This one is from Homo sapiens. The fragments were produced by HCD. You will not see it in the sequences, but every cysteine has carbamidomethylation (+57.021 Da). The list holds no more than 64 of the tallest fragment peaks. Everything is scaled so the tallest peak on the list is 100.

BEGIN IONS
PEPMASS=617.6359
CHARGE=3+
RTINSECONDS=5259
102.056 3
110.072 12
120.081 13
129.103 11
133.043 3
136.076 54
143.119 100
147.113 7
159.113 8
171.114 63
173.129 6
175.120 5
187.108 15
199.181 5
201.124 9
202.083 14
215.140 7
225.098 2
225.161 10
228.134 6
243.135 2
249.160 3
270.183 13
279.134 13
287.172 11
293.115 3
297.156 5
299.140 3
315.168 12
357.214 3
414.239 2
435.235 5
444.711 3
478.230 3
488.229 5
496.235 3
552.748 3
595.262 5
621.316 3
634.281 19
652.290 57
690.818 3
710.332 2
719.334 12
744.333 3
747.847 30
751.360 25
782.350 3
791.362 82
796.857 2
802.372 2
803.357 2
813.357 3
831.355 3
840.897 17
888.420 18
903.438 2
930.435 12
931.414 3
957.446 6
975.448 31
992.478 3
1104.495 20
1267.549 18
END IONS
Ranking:
1) GLVSGGLYESHVGCRPY (firm, 99%)
Modifications: only the fixed ones
Molecular formula: C81H123N23O25S
Source protein: Cathepsin B (CTSB, P07858)
Location: 166-182
Precursor neutral mass: 1849.886 Da
Order taken from the database: G1-L2, P16-Y17
Fragment matches:
102.056: imm(E)
110.072: imm(H)
133.043: imm(C(cam))
136.076: imm(Y)
143.119: a2
159.113: internal VS-CO
171.114: b2
187.108: internal VS
202.083: internal SGG
225.098: internal SH
228.134: internal GGL
270.183: b3
279.134: y2
293.115: internal YE
315.168: internal SGGL
357.214: b4
414.239: b5
435.235: y3
444.711: y7^2+
488.229: y8^2+
552.748: y9^2+
595.262: y4
634.281: y10^2+
652.290: y5
690.818: y11^2+
710.332: y12-H2O^2+
719.334: y12^2+
747.847: y13^2+
751.360: y6
782.350: y14-H2O^2+
791.362: y14^2+
840.897: y15^2+
888.420: y7
957.446: y8-H2O
975.448: y8
1104.495: y9
1267.549: y10